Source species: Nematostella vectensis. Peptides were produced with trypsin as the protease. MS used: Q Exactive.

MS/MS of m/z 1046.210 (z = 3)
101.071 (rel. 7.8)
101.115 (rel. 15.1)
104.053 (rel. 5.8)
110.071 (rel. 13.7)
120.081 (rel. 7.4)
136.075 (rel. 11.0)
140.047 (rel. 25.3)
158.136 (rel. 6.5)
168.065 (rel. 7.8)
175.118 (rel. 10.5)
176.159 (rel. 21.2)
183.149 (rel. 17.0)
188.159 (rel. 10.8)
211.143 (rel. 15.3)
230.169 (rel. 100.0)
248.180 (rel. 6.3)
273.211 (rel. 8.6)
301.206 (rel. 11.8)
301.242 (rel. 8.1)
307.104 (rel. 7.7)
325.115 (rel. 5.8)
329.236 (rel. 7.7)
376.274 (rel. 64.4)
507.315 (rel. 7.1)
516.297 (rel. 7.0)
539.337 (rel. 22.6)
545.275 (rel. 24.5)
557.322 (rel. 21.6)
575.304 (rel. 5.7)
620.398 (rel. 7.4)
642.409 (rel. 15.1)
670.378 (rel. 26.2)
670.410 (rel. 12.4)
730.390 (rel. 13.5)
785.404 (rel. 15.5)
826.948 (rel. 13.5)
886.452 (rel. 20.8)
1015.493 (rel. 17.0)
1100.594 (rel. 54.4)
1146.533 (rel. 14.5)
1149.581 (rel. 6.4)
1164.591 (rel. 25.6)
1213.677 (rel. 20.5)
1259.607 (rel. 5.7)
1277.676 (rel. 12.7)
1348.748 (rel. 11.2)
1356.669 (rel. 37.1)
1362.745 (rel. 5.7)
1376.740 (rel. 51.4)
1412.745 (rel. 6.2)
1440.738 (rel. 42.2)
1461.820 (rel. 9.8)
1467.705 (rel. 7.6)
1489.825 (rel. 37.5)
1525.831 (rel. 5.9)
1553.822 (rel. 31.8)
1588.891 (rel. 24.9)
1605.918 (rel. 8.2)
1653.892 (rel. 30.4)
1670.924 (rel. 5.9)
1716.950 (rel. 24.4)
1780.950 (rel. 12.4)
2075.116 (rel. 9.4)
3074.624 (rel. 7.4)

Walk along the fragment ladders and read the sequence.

The precursor ion at m/z 1046.210 carries charge 3+, so its neutral mass is 3135.608 Da.

Stepping through the y ions from the C-terminus, beginning from water plus a proton (19.018):
y1 376.274: +357.256 = K(+229.16)
y2 539.337: +163.063 = Y
y3 670.378: +131.041 = M
y4 785.404: +115.026 = D
y5 886.452: +101.048 = T
y6 1015.493: +129.041 = E
y7 1146.533: +131.040 = M
y8 1259.607: +113.074 = L/I
y9 1356.669: +97.062 = P
Intact peptide (MH+) less the final y ion: 1779.95 = a stretch of undetermined residues

b ions read from the N-terminal end; the starting point is a proton (1.007):
b1 301.206: +300.199 = A with the terminal +229.16
b3 545.275: +244.069 = possibly D + E, or M(+15.99) + P (order not shown)
b ion 1164.591: +619.316 = a stretch of undetermined residues
b ion 1277.676: +113.085 = L/I
b ion 1440.738: +163.062 = Y
b ion 1553.822: +113.084 = L/I
b ion 1780.950: +227.128 = possibly A + R, or L/I + N, or Q + V (order not shown)

Partial sequence: [TMT6plex]-A<gap 244.069><gap 619.316>LYL<gap 227.128>PLMETDMYK[TMT6plex]. I and L are not distinguished.

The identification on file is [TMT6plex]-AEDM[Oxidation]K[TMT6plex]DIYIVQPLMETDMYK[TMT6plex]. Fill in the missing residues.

Gap 244.069 -> ED (244.070)
Gap 619.316 -> M[Oxidation]K[TMT6plex]D (619.320)
Gap 227.128 -> VQ (227.127)
The peptide's calculated mass is 3135.615 Da.

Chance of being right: 0.99
Explained peaks: [(230.169, "cleaved tag"), (376.274, "y1"), (1100.594, "b6-64"), (1376.740, "b8-64"), (1440.738, "b8"), (1489.825, "b9-64"), (1356.669, "y9"), (1553.822, "b9"), (670.378, "y3"), (1164.591, "b6"), (1588.891, "b10-64"), (545.275, "b3"), (1716.950, "b11-64"), (539.337, "y2"), (886.452, "y5"), (1213.677, "b7-64"), (1015.493, "y6"), (785.404, "y4"), (1146.533, "y7"), (826.948, "b10^2+"), (1277.676, "b7"), (1780.950, "b11"), (301.206, "b1"), (136.075, "Y immonium"), (273.211, "a1"), (101.071, "Q immonium"), (1467.705, "y10-17"), (1412.745, "a8"), (1525.831, "a9"), (104.053, "M immonium"), (1259.607, "y8")]